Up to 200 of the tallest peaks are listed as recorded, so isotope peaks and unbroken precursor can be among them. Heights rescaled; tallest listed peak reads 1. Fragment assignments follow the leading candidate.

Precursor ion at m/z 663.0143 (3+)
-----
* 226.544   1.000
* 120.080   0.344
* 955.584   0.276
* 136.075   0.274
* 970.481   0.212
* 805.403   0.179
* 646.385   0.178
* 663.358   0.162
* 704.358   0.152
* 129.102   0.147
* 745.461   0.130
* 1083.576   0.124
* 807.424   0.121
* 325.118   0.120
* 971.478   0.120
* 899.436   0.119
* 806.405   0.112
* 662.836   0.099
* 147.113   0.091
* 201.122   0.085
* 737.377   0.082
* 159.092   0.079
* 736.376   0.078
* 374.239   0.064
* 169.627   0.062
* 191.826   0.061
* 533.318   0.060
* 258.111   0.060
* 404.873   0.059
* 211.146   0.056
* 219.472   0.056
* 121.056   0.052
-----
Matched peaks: 147.113 y1 +K, 374.239 y4 +GIG, 704.358 y8, 805.403 y9 +T, 736.376 b7, 899.436 b8 +Y, 970.481 b9 +A, 1083.576 b10 +L, 129.102 y1-18, 136.075 imm Y, 806.405 y9+i, 971.478 b9+i
Possible peptides: {"YIHGPPAYALVTGASDGIGK": "90%"}
Bond coverage: 8 of 19 | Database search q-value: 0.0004 | From protein: NAD-binding protein (FOMPIDRAFT_137299, S8DXV9) | Protein positions: 51-70 | Precursor neutral mass: 1986.021 Da | Order not shown by the fragments: Y1-A7, G13-D16, G17-G19

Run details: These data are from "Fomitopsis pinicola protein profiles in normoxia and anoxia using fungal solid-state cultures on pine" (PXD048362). Taxon: Fomitopsis pinicola. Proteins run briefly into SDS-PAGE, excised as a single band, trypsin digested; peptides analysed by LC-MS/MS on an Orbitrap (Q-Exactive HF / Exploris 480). Peptides were produced with trypsin as the protease. Run on Orbitrap Exploris 480.